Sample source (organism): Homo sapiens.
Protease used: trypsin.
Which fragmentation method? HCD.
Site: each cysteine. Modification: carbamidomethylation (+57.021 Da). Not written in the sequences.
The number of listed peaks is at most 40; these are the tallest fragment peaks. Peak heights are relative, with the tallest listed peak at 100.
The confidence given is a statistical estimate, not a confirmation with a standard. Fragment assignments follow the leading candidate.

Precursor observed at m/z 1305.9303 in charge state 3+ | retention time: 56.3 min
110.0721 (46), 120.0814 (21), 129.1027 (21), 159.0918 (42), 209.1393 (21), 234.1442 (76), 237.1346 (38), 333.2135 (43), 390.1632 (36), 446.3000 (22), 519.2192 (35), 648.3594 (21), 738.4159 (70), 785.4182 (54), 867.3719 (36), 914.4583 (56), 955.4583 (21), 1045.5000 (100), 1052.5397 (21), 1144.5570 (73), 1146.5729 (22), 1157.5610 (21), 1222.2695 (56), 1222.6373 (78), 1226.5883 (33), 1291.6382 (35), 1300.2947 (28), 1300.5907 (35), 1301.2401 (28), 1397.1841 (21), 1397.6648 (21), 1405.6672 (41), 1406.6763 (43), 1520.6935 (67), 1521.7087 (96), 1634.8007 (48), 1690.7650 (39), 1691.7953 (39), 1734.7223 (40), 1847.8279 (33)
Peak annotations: 234.1442: y2; 333.2135: y3; 446.3000: y4; 648.3594: y6; 785.4182: y7; 914.4583: y8; 1045.5000: y9; 1144.5570: y10; 1291.6382: y11; 1405.6672: y12; 1520.6935: y13; 1521.7087: y25^2; 390.1632: b4; 867.3719: b15^2; 129.1027: y1-H2O; 519.2192: b5-H2O; 110.0721: Imm-H; 120.0814: Imm-F; 159.0918: Imm-W; 1406.6763: y12+i
Candidate peptides:
1. STNSFSYSSYHTLEEIYSWIDNFVMEHSDIVSK | strong
Formula: C176H251N41O59S; Calculated mass: 3914.7622 Da; Mass error: +1.8 ppm; Intensity explained: 57%; Species: Homo sapiens; Observed mass: 3914.769 Da